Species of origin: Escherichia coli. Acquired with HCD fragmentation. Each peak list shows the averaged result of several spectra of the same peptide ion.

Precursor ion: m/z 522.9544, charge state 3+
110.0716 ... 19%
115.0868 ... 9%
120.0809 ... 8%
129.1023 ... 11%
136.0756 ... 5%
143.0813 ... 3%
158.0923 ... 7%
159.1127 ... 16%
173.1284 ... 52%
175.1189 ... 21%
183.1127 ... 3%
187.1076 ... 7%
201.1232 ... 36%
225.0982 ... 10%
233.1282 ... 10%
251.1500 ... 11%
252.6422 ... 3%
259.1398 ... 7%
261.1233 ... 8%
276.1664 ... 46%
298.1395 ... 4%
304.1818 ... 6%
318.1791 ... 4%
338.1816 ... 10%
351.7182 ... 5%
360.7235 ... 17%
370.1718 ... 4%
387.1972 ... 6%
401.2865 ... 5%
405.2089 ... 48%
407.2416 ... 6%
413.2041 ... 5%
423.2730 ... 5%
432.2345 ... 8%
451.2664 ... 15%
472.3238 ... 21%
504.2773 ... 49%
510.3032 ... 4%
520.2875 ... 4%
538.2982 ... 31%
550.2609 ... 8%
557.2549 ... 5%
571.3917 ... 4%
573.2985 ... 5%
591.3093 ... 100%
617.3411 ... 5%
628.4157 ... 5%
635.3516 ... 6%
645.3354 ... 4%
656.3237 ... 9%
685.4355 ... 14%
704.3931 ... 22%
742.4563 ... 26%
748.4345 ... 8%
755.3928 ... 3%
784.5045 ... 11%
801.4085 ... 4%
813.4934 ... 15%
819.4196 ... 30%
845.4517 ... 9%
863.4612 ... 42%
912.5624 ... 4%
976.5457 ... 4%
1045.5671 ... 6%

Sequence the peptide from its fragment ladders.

With m/z 522.9544 and charge 3+, the precursor has a neutral mass of 1565.841 Da.

For the y series, read from the C-terminus and start from water plus a proton (19.018):
y1 175.1189: +156.1011 = R
y2 276.1664: +101.0475 = T
y3 405.2089: +129.0425 = E
y4 504.2773: +99.0684 = V
y5 591.3093: +87.0320 = S
y6 704.3931: +113.0838 = L/I
y7 819.4196: +115.0265 = D
From the last y ion up to MH+: 747.43 = an open gap

From a start of one proton (1.007), the b ions read from the N-terminal end:
b2 201.1232: +200.1159 = a gap, perhaps L/I + S, or T + V
b4 451.2664: +250.1432 = a gap, perhaps H + L/I
b5 538.2982: +87.0318 = S
b6 635.3516: +97.0534 = P
b7 748.4345: +113.0829 = L/I
b8 863.4612: +115.0267 = D
b9 976.5457: +113.0845 = L/I

That gives <200.1159><250.1432>SPLDLSVETR; these steps do not settle the rest. Mass does not tell L from I, so L stands for either.

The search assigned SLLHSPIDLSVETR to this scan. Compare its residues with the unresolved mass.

200.1159 = SL (calculated 200.116)
250.1432 = LH (calculated 250.143)
Peptide mass: 1565.841 Da (calculated).

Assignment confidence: confident, 99%
Assigned peaks:
110.0716	H immonium
158.0923	y1-NH3
159.1127	int(SV-CO)
173.1284	a2
175.1189	y1
183.1127	b2-H2O
187.1076	int(SV)
201.1232	b2
225.0982	int(HS)
251.1500	int(LH)
252.6422	y4 2+
259.1398	y2-NH3
276.1664	y2
318.1791	b6 2+
338.1816	int(LHS)
387.1972	y3-H2O
405.2089	y3
413.2041	int(SPID)
423.2730	a4
432.2345	b8 2+
451.2664	b4
504.2773	y4
510.3032	a5
520.2875	b5-H2O
538.2982	b5
573.2985	y5-H2O
591.3093	y5
617.3411	b6-H2O
635.3516	b6
704.3931	y6
748.4345	b7
801.4085	y7-H2O
819.4196	y7
845.4517	b8-H2O
863.4612	b8
976.5457	b9
1045.5671	b10-H2O